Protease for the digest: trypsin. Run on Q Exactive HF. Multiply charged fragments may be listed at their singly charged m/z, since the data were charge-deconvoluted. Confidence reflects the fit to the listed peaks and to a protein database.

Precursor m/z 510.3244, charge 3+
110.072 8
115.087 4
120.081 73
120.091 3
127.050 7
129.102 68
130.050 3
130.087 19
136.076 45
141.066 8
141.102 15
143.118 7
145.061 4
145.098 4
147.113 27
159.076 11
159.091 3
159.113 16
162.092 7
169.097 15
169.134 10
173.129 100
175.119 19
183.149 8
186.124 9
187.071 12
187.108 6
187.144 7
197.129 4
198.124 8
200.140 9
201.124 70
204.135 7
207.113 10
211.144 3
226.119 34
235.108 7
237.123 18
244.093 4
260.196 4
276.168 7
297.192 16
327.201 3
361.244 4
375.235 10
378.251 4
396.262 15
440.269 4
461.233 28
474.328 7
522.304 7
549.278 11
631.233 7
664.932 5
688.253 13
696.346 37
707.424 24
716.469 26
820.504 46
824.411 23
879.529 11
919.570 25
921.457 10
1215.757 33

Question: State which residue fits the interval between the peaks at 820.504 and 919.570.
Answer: Gap 99.066: valine (V), residue mass 99.068.

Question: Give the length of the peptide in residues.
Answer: 14 residues in total.

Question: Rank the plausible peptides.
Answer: TVIPAKVIGKFSIR
Certainty: confident, 99%

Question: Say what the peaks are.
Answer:
120.081  imm. F
173.129  a2
175.119  y1
201.124  b2
297.192  int PAK
375.235  y3
396.262  int PAKV
522.304  y4
707.424  y6
820.504  y7
919.570  y8
1215.757  y11